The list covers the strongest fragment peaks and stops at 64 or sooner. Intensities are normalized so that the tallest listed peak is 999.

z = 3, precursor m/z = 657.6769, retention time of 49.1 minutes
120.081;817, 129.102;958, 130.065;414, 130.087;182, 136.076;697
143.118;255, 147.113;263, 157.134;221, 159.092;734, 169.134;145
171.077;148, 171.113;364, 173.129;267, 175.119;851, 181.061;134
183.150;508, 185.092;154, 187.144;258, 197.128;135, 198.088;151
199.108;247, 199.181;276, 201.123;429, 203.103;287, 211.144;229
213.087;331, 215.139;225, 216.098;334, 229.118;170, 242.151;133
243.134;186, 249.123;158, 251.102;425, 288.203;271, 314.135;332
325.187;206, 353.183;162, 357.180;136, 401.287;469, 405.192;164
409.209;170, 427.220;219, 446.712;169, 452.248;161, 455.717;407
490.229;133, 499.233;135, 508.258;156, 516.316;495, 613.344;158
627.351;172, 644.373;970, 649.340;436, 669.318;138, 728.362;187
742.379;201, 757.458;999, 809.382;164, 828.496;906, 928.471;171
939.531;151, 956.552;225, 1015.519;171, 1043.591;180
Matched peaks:
175.119	y1 +R
288.203	y2 +I
401.287	y3 +I
516.316	y4 +D
644.373	y5 +Q
757.458	y6 +I
828.496	y7 +A
956.552	y8 +Q
1043.591	y9 +S
199.108	b2 +TP
314.135	b3 +D
427.220	b4 +I
669.318	b7 +GGQ
627.351	y5-NH3
939.531	y8-NH3
409.209	b4-H2O
809.382	b9-H2O
171.113	a2
357.180	internal IQD
Suggested sequence: TPDIGGQGTTSQAIQDIIR
Chance of being right: 0.99
Modifications: none
Mass error: +1.0 ppm
Matched intensity: 37%
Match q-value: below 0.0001
From protein: Isocitrate dehydrogenase [NAD] subunit gamma 1, mitochondrial (Idh3g, P70404)
Taxon: Mus musculus
Observed mass: 1970.009 Da

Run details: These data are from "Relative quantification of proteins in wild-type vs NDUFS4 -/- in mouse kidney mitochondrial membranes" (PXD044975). Sample from Mus musculus. Experimental condition: material: kidney mitochondrial membranes; genotype: Ndufs4 knockout (-/-); health: Leigh syndrome model; time: age 4-5 weeks. Proteins were cut into peptides with trypsin. Measured on Q Exactive HF (HCD).